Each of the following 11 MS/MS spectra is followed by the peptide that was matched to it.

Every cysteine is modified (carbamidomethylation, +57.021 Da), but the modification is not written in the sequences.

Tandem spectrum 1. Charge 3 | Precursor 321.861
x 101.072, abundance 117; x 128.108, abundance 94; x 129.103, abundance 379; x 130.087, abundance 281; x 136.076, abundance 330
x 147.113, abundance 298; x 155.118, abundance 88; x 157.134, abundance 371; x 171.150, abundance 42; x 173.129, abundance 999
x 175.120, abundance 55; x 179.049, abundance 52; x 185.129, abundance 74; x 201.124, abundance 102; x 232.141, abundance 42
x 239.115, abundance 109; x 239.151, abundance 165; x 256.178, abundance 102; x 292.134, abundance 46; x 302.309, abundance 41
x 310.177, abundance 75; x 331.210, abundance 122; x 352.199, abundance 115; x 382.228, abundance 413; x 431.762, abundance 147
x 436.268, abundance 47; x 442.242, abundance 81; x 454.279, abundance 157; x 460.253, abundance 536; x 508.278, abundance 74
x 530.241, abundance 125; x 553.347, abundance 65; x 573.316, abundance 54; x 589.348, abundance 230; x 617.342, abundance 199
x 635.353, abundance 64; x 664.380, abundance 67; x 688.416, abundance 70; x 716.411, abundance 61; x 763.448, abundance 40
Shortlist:
* TVVRPTYK, probability 99%
Matched intensity: 54%
Fragment assignments: {"173.129": "a2", "382.228": "y6++", "129.103": "y1-H2O", "136.076": "Imm-Y", "147.113": "y1", "130.087": "y1-NH3", "454.279": "int VRPT", "431.762": "y7++", "256.178": "int VR", "201.124": "b2", "310.177": "y2", "508.278": "y4", "664.380": "y5", "553.347": "b5", "763.448": "y6"}

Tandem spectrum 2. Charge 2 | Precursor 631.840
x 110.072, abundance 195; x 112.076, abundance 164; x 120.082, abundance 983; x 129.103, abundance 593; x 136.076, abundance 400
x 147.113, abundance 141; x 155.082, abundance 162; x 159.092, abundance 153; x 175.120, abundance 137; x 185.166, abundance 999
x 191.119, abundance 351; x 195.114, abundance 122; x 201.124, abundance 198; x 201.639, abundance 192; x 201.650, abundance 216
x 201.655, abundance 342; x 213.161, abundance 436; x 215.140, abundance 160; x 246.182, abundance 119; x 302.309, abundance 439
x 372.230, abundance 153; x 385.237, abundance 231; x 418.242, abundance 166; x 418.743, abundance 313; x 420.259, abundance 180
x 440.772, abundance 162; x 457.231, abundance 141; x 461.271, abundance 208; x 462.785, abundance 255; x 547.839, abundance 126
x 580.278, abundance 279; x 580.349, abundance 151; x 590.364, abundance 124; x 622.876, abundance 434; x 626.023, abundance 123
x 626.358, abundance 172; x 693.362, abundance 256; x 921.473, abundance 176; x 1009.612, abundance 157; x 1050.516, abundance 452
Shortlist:
* LVEDILSSCKV, probability 99%
Matched intensity: 27%
Fragment assignments: {"185.166": "a2", "1050.516": "y9", "213.161": "b2", "580.278": "y5", "693.362": "y6", "921.473": "y8", "457.231": "b4", "246.182": "y2"}

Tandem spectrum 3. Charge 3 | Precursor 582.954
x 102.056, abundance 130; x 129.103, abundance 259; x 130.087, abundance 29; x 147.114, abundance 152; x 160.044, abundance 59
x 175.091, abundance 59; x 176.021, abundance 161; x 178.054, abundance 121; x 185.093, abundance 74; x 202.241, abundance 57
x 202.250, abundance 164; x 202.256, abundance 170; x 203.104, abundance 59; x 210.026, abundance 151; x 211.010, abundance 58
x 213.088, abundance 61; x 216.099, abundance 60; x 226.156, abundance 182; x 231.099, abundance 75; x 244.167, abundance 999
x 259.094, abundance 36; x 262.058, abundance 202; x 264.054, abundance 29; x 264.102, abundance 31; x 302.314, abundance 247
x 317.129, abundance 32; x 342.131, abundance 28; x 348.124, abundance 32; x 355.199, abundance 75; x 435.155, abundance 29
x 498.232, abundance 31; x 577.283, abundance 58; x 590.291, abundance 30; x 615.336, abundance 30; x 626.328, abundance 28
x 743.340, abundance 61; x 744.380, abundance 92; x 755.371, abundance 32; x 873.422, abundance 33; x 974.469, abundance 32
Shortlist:
* ETERKETEEELEPK, probability 99%
Matched intensity: 58%
Fragment assignments: {"244.167": "y2", "129.103": "y1-H2O", "226.156": "y2-H2O", "147.114": "y1", "102.056": "a1", "744.380": "y6", "355.199": "y3-H2O", "231.099": "b2", "213.088": "b2-H2O", "743.340": "b12-H2O++", "203.104": "a2", "577.283": "precursor-NH3+++", "259.094": "int EE", "873.422": "y7", "755.371": "b6-H2O", "974.469": "y8", "498.232": "b4-H2O", "615.336": "y5", "130.087": "y1-NH3", "626.328": "b5-H2O", "342.131": "b3-H2O"}

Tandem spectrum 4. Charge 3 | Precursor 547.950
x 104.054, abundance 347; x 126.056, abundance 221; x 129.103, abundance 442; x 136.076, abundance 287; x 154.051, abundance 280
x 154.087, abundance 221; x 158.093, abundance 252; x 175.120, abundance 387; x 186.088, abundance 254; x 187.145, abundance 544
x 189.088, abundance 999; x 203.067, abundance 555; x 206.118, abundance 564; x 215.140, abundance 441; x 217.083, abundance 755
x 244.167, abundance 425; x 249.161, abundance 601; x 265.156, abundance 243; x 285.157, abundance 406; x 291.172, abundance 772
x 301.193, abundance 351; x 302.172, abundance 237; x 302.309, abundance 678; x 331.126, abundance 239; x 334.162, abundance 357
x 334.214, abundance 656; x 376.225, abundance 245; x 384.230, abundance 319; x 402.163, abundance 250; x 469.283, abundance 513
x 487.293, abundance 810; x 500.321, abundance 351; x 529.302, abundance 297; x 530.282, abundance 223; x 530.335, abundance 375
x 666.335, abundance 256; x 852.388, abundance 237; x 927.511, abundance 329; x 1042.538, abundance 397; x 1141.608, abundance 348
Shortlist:
* SENAVVDGPCLAGKPK, probability 99%
Matched intensity: 30%
Fragment assignments: {"189.088": "a2", "217.083": "b2", "129.103": "y1-H2O", "244.167": "y2", "285.157": "int NAV", "1042.538": "y10", "500.321": "y5", "1141.608": "y11", "927.511": "y9", "402.163": "b4", "331.126": "b3"}

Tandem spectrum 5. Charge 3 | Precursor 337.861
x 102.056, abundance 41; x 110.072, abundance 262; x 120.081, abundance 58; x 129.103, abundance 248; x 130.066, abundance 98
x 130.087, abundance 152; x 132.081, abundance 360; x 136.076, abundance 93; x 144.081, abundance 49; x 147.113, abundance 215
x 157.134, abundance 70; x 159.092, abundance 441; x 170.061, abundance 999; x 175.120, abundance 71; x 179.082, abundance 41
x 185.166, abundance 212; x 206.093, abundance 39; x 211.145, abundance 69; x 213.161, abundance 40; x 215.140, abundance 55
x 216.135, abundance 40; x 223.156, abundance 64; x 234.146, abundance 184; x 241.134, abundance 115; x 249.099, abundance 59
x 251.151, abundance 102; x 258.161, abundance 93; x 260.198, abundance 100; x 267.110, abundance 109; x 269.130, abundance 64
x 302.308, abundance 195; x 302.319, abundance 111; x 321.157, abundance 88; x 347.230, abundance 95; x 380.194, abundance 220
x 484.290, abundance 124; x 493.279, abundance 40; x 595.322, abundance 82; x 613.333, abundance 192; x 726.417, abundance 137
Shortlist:
* WVLEHISK, probability 99%
Matched intensity: 44%
Fragment assignments: {"159.092": "Imm-W", "110.072": "Imm-H", "129.103": "y1-H2O", "380.194": "int LEH", "147.113": "y1", "613.333": "y5", "234.146": "y2", "130.087": "y1-NH3", "726.417": "y6", "484.290": "y4", "347.230": "y3", "258.161": "a2", "595.322": "y5-H2O", "102.056": "Imm-E", "216.135": "y2-H2O", "493.279": "int LEHI"}

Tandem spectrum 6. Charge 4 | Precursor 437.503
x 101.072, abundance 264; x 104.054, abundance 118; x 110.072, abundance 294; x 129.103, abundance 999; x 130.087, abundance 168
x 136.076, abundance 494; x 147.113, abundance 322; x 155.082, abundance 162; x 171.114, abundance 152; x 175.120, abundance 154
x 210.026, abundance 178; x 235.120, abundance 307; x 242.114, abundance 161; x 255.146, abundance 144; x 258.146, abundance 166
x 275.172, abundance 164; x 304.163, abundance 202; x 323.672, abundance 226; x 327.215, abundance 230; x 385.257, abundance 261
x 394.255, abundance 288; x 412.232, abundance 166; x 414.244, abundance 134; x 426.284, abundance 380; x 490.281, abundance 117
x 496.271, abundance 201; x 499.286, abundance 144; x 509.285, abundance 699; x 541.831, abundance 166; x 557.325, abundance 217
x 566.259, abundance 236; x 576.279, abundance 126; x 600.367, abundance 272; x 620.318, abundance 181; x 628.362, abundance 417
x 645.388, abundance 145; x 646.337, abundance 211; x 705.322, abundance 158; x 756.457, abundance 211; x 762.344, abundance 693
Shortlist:
* RGLVMAKPGSIQPHQK, probability 99%
Matched intensity: 64%
Fragment assignments: {"129.103": "y1-H2O", "509.285": "y4", "628.362": "b6", "426.284": "b4", "147.113": "y1", "235.120": "int PH", "110.072": "Imm-H", "600.367": "a6", "101.072": "Imm-Q", "327.215": "b3", "557.325": "b5", "756.457": "b7", "496.271": "y9++", "620.318": "y5-NH3", "130.087": "y1-NH3", "412.232": "y3", "258.146": "y2-NH3", "275.172": "y2", "155.082": "int PG", "242.114": "int PGS", "171.114": "int GL", "255.146": "y4++", "499.286": "b10++", "104.054": "Imm-M", "490.281": "b10-H2O++"}

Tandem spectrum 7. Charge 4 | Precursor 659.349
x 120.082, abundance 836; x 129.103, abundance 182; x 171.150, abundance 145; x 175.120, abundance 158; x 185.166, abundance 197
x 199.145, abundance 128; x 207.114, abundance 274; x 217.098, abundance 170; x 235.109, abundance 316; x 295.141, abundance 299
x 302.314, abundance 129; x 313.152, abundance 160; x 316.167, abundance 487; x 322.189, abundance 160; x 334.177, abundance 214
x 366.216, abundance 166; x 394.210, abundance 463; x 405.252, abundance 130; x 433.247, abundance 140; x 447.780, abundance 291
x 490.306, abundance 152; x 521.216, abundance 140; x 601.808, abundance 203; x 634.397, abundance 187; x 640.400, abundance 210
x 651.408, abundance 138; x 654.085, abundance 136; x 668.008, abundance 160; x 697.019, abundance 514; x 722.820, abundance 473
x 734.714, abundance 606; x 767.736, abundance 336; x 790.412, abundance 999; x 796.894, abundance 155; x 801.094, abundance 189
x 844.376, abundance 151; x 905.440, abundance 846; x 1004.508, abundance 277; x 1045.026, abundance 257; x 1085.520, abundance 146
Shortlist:
* FSVVISTSEKETIKGALSHVCGER, probability 90%
Matched intensity: 47%
Fragment assignments: {"120.082": "Imm-F", "734.714": "y20+++", "697.019": "y19+++", "316.167": "b3-H2O", "767.736": "y21+++", "235.109": "b2", "207.114": "a2", "1045.026": "y19++", "334.177": "b3", "217.098": "b2-H2O", "668.008": "y18+++", "175.120": "y1", "844.376": "y7", "1085.520": "y10", "171.150": "int VV-CO", "433.247": "b4", "521.216": "y4", "405.252": "a4", "199.145": "int VV"}

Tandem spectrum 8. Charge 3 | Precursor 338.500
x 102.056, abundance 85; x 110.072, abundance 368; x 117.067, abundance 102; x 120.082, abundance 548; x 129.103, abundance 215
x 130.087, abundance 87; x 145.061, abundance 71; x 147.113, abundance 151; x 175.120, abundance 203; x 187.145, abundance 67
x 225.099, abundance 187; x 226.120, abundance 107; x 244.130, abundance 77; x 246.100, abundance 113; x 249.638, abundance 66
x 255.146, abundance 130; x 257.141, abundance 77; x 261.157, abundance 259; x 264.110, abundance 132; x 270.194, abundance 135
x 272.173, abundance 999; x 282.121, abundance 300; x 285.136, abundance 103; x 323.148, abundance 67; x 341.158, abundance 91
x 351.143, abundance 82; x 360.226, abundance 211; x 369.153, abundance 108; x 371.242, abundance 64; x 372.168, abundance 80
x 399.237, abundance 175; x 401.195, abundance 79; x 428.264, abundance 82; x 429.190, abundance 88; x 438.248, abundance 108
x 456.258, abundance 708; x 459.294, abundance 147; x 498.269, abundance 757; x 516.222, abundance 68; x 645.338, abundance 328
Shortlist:
* SGSHFPEPR, probability 98%
Matched intensity: 64%
Fragment assignments: {"272.173": "y2", "498.269": "y4", "120.082": "Imm-F", "110.072": "Imm-H", "645.338": "y5", "282.121": "int GSH", "175.120": "y1", "225.099": "int SH", "264.110": "int GSH-H2O", "255.146": "y2-NH3", "369.153": "b4", "285.136": "int HF", "117.067": "a2", "341.158": "a4", "429.190": "int GSHF", "102.056": "Imm-E", "351.143": "b4-H2O", "372.168": "int SHF", "257.141": "int HF-CO", "145.061": "b2", "516.222": "b5", "249.638": "y4++"}

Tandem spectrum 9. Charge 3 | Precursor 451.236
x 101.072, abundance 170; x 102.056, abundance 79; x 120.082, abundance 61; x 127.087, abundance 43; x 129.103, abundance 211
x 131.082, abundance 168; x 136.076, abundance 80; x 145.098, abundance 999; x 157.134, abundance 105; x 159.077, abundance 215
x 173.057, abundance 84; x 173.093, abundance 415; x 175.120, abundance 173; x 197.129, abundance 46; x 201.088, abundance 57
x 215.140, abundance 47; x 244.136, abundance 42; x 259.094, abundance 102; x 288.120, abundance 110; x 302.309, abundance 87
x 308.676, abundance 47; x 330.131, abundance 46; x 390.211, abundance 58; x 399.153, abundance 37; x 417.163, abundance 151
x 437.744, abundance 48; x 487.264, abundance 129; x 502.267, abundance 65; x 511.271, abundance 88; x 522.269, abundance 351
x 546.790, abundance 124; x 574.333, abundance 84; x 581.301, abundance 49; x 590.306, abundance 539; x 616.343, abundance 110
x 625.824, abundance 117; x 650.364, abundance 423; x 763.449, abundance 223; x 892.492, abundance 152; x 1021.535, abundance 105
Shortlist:
* TASAEEIKAFER, probability 99%
Matched intensity: 78%
Fragment assignments: {"145.098": "a2", "590.306": "y10++", "650.364": "y5", "173.093": "b2", "522.269": "y4", "763.449": "y6", "159.077": "int AS", "175.120": "y1", "131.082": "int AS-CO", "892.492": "y7", "417.163": "int SAEE", "546.790": "y9++", "625.824": "y11++", "288.120": "int SAE", "1021.535": "y8", "259.094": "int EE", "511.271": "y8++", "102.056": "Imm-E", "502.267": "y8-H2O++", "120.082": "Imm-F", "201.088": "int AE", "581.301": "y10-H2O++", "437.744": "y7-H2O++", "330.131": "int AEE"}

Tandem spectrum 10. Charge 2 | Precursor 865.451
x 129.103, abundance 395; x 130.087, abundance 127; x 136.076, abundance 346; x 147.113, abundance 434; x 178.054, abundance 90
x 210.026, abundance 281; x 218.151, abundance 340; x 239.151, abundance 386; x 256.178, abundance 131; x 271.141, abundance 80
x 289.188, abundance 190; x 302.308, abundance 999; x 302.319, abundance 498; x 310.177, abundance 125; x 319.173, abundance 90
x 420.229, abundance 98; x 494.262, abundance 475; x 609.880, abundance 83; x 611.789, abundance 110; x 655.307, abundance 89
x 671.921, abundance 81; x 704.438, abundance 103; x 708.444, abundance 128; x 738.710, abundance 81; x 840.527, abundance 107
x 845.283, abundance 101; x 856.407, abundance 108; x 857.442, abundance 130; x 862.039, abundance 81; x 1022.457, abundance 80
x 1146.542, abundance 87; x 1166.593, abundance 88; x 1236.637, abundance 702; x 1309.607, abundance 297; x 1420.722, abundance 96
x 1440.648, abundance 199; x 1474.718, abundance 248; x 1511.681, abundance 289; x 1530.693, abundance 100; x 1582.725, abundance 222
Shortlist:
* VRPEIINENGNPSYK, probability 90%
Matched intensity: 42%
Fragment assignments: {"1236.637": "b11", "494.262": "y4", "147.113": "y1", "129.103": "y1-H2O", "239.151": "b2-NH3", "136.076": "Imm-Y", "1474.718": "y13", "256.178": "b2", "708.444": "b6", "130.087": "y1-NH3", "310.177": "y2", "1420.722": "b13", "1022.457": "y9"}

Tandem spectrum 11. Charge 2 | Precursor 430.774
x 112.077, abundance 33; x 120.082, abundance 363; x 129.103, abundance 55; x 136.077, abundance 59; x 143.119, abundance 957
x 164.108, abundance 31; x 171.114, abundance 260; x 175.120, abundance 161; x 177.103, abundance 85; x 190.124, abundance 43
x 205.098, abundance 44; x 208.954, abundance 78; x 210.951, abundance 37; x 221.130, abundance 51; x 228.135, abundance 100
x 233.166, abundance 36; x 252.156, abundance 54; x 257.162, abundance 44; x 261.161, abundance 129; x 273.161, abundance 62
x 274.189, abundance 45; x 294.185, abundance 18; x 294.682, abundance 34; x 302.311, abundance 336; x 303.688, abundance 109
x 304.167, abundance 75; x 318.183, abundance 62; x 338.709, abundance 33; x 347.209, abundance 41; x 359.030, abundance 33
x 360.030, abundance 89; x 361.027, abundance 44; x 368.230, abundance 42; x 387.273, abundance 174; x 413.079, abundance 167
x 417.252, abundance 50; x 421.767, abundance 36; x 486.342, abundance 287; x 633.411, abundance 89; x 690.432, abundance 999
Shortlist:
* GIGFVIVR, probability 99%
Matched intensity: 70%
Fragment assignments: {"690.432": "y6", "143.119": "a2", "120.082": "Imm-F", "486.342": "y4", "171.114": "b2", "387.273": "y3", "175.120": "y1", "228.135": "b3", "633.411": "y5", "177.103": "int GF-CO", "304.167": "int GFV", "318.183": "int IGF", "417.252": "int IGFV", "274.189": "y2", "205.098": "int GF", "257.162": "y2-NH3", "421.767": "precursor-H2O++"}

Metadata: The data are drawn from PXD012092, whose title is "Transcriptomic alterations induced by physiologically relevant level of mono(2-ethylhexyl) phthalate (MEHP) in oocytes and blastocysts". The origin of the sample is Bos taurus. Conditions of this sample: material: in vitro matured oocytes (pool of 200). Peptides were produced with trypsin as the protease. Analysis was carried out on Q Exactive.